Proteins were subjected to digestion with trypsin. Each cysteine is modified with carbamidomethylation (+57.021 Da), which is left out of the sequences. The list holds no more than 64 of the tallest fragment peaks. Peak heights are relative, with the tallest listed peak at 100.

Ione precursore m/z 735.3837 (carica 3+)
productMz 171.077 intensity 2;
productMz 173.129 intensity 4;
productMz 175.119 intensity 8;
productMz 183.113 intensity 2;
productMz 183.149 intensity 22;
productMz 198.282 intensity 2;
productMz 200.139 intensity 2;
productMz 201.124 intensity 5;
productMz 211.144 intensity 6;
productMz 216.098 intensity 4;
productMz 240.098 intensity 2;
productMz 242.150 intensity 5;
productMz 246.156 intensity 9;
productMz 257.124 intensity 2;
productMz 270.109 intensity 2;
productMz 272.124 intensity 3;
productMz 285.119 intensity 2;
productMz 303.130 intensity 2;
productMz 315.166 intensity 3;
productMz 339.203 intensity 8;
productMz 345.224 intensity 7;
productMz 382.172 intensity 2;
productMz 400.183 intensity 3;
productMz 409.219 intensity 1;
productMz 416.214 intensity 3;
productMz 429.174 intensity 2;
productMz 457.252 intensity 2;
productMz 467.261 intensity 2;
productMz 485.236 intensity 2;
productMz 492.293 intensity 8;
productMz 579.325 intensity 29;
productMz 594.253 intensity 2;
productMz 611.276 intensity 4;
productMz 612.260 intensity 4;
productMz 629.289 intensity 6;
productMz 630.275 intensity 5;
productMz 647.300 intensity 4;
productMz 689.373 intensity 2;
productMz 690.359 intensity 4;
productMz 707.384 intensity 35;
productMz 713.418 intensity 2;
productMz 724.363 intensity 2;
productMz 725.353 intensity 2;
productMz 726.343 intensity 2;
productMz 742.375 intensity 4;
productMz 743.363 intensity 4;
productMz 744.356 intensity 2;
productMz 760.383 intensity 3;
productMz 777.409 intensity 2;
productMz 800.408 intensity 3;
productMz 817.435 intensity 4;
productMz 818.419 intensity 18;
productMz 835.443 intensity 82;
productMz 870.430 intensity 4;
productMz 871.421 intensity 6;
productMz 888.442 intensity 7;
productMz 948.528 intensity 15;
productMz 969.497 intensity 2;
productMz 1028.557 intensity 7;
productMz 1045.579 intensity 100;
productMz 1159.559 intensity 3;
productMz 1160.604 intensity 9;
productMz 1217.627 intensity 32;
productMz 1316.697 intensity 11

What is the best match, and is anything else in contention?
ISNTSGSLQVGDPIQQSFVAR
ID confidence: secure

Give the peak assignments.
y9 (1045.579) | y7 (835.443) | y6 (707.384) | y11 (1217.627) | y5 (579.325) | internal PI-28 (183.149) | y7-17 (818.419) | y8 (948.528) | y12 (1316.697) | y10 (1160.604) | y2 (246.156) | y4 (492.293) | y1 (175.119) | internal PIQ (339.203) | b9 (888.442) | y3 (345.224) | y9-17 (1028.557) | b9-17 (871.421) | b7-18 (629.289) | internal PI (211.144) | internal LQ (242.150) | b2 (201.124) | b7-17 (630.275) | y7-18 (817.435) | b8-17 (743.363) | b7 (647.300) | b8-18 (742.375) | a2 (173.129) | b9-18 (870.430) | y6-17 (690.359) | internal NT (216.098) | internal VGD (272.124) | b3 (315.166) | b8 (760.383) | b12 (1159.559) | internal QVGD (400.183) | b4 (416.214) | b2-18 (183.113) | internal SNT-18 (285.119) | internal SNT (303.130) | internal GDP (270.109) | internal QQ (257.124) | b10-18 (969.497) | internal PIQQ (467.261) | b5-18 (485.236) | y6-18 (689.373) | y7-18^2 (409.219)

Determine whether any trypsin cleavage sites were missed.
None.